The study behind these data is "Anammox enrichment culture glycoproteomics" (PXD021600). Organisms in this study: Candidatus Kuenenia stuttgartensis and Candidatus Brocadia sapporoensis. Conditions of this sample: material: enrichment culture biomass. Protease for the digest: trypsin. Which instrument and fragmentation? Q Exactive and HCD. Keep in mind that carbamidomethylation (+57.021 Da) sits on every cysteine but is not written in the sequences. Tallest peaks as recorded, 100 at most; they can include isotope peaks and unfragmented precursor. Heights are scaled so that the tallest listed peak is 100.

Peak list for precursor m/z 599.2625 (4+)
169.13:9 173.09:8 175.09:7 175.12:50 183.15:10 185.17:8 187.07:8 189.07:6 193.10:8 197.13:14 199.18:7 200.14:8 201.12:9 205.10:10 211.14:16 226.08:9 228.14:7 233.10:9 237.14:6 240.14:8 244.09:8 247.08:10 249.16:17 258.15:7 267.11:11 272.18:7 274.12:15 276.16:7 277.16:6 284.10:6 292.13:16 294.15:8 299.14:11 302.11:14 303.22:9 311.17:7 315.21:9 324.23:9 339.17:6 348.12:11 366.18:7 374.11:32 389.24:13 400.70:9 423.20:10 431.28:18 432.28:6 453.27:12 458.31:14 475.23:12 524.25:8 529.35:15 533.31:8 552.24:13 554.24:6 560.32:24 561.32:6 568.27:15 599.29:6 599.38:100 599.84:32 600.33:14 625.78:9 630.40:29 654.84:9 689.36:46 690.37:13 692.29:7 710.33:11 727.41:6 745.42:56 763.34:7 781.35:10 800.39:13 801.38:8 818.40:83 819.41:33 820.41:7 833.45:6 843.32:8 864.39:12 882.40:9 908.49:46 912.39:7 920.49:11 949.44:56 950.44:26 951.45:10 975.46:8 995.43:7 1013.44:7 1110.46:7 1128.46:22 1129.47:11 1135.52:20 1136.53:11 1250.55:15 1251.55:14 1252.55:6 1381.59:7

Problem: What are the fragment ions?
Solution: 175.12 y1; 189.07 b2; 303.22 y2; 348.12 int TMD; 366.18 int EVH; 400.70 y6-H2O++; 423.20 int GEVH; 431.28 y3; 475.23 y7++; 552.24 y13+++; 554.24 b5; 560.32 y4; 561.32 y4 iso1; 568.27 y8++; 625.78 y9++; 689.36 y5; 690.37 y5 iso1; 800.39 y6-H2O; 801.38 y6-NH3; 818.40 y6; 819.41 y6 iso1; 820.41 y6 iso2; 912.39 b9; 949.44 y7; 950.44 y7 iso1; 951.45 y7 iso2; 995.43 b10-H2O; 1013.44 b10; 1110.46 b19++; 1135.52 y8; 1136.53 y8 iso1; 1250.55 y9; 1251.55 y9 iso1; 1252.55 y9 iso2; 1381.59 y10

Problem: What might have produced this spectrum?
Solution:
1. MGEVHEGTATMDWMEEEQKR	0.99

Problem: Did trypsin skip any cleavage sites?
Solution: Yes, 1: after K19.